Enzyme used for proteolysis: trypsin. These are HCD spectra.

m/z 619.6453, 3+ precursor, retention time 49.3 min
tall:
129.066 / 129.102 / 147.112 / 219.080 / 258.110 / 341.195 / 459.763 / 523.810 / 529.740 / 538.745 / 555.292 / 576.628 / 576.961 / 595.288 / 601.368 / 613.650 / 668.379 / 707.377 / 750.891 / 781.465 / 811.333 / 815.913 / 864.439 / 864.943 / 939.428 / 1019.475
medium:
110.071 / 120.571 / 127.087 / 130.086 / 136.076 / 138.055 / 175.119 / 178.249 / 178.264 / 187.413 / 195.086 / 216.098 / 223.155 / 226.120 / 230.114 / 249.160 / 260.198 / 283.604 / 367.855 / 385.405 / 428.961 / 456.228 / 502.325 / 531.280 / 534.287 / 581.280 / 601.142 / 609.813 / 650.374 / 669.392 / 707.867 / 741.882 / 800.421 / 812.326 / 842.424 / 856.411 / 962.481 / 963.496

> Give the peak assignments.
[(576.961, "y(15)^3"), (668.379, "y(6)"), (864.943, "y(15)^2"), (750.891, "y(13)^2"), (781.465, "y(7)"), (258.110, "b(3)"), (529.740, "b(10)-H2O^2"), (811.333, "b(8)"), (595.288, "b(11)^2"), (538.745, "b(10)^2"), (613.650, "p-H2O^3"), (341.195, "y(3)"), (555.292, "y(5)"), (147.112, "y(1)"), (459.763, "y(8)^2"), (707.377, "y(12)^2"), (939.428, "b(9)"), (129.102, "y(1)-H2O"), (523.810, "y(9)^2"), (129.066, "b(2)"), (581.280, "b(6)"), (741.882, "y(13)-H2O^2"), (800.421, "y(14)^2"), (650.374, "y(6)-H2O"), (456.228, "y(4)"), (110.071, "Imm-H"), (130.086, "y(1)-NH3"), (230.114, "a(3)")]

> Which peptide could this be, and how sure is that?
AGEVSHDDKHIIVDGHK, probability 99%